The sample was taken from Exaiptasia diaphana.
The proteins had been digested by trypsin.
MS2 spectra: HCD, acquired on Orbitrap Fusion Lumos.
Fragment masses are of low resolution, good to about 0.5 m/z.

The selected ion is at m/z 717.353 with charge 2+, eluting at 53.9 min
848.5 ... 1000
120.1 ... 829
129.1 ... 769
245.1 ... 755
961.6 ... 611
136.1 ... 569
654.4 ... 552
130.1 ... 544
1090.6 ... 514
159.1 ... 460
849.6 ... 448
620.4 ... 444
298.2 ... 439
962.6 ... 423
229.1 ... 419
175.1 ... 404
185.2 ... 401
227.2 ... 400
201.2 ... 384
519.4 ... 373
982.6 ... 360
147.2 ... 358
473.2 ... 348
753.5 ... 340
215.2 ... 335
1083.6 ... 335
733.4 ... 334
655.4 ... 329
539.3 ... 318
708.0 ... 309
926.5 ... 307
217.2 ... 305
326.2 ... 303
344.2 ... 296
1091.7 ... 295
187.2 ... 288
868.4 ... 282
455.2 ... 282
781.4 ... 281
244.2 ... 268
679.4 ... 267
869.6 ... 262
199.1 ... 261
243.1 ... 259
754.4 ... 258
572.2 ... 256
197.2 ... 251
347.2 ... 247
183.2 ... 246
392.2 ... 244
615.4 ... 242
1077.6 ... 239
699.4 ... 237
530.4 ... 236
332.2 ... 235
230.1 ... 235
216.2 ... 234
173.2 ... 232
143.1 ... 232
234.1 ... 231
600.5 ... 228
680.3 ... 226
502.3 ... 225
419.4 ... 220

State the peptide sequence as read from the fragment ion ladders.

Precursor (2+) at m/z 717.353: neutral mass 1432.691 Da.

The y ladder begins at 19.018 (water plus a proton) and is read from the C-terminus:
y1 147.2: +128.2 = K/Q
y2 234.1: +86.9 = S
y3 347.2: +113.1 = L/I
y5 519.4: +172.2 = a gap that fits A + T, or D + G (order open)
y6 620.4: +101.0 = T
y7 733.4: +113.0 = L/I
y8 848.5: +115.1 = D
y9 961.6: +113.1 = L/I
y10 1090.6: +129.0 = E
What is left from the last y ion to MH+: 343.1 = a stretch of undetermined residues

b ladder, starting at 1.007 for a proton, read from the N-terminus:
b2 245.1: +244.1 = a gap that fits D + E, or F + P, or L/I + M, or M(+15.99) + P (order open)
b3 344.2: +99.1 = V
b4 473.2: +129.0 = E

Together the steps give [244.1 Da]VELDLT[172.2 Da]LS(K/Q), with each open stretch written as its mass. I and L are not distinguished.

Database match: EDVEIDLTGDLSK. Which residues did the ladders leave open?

244.1: ED, 244.070 by calculation
172.2: GD, 172.048 by calculation
Calculated mass 1432.693 Da; observed 1432.691 Da.

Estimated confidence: 0.99
Annotated peaks: 129.1 y1-H2O | 147.2 y1 | 217.2 a2 | 227.2 b2-H2O | 234.1 y2 | 245.1 b2 | 326.2 b3-H2O | 344.2 b3 | 347.2 y3 | 455.2 b4-H2O | 473.2 b4 | 502.3 y5-NH3 | 519.4 y5 | 620.4 y6 | 733.4 y7 | 848.5 y8 | 849.6 y8 iso1 | 961.6 y9 | 962.6 y9 iso1 | 1090.6 y10 | 1091.7 y10 iso1